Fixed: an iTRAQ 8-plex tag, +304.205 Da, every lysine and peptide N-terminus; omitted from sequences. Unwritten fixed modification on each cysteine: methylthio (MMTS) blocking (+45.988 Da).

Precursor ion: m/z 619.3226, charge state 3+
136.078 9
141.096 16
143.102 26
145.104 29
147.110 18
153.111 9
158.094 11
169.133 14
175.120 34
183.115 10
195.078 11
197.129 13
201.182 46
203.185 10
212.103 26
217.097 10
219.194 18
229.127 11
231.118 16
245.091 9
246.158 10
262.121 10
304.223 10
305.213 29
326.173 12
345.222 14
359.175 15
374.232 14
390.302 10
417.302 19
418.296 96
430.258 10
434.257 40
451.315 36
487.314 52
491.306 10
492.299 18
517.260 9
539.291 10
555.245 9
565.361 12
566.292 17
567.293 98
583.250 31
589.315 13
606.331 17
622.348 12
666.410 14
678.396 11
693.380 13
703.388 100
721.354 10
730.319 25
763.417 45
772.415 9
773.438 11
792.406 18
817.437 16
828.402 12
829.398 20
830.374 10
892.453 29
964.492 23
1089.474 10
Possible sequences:
1) ICPVEFNPNFVAR: 99%
Mods: only the fixed ones; Calculated mass: 1854.9428 Da; Mass error: +1.7 ppm; Cleavages seen: 11 of 12; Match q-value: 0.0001; Protein match: Multifunctional methyltransferase subunit TRM112-like protein (TRMT112, Q9UI30); Residues: 32-44
Fragment ions:
136.078 9 ?
141.096 16 ?
143.102 26 ?
145.104 29 ?
147.110 18 ?
153.111 9 ?
158.094 11 y1-NH3
169.133 14 int PV-CO
175.120 34 y1
183.115 10 ?
195.078 11 ?
197.129 13 int PV
201.182 46 ?
203.185 10 ?
212.103 26 int NP
217.097 10 ?
219.194 18 ?
229.127 11 y2-NH3
231.118 16 ?
245.091 9 ?
246.158 10 y2
262.121 10 int FN
304.223 10 ?
305.213 29 intact tag
326.173 12 int PVE
345.222 14 y3
359.175 15 ?
374.232 14 ?
390.302 10 a1
417.302 19 ?
418.296 96 b1
430.258 10 ?
434.257 40 ?
451.315 36 ?
487.314 52 ?
491.306 10 ?
492.299 18 y4
517.260 9 ?
539.291 10 a2
555.245 9 ?
565.361 12 ?
566.292 17 ?
567.293 98 b2
583.250 31 ?
589.315 13 y5-NH3
606.331 17 y5
622.348 12 ?
666.410 14 ?
678.396 11 ?
693.380 13 ?
703.388 100 y6
721.354 10 ?
730.319 25 ?
763.417 45 b4
772.415 9 ?
773.438 11 ?
792.406 18 ?
817.437 16 y7
828.402 12 ?
829.398 20 ?
830.374 10 ?
892.453 29 b5
964.492 23 y8
1089.474 10 ?

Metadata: Taxon: Homo sapiens. Recorded for this sample: strain: Calu-3; material: cells. Peptides were generated by digestion with trypsin. MS used: TripleTOF 5600.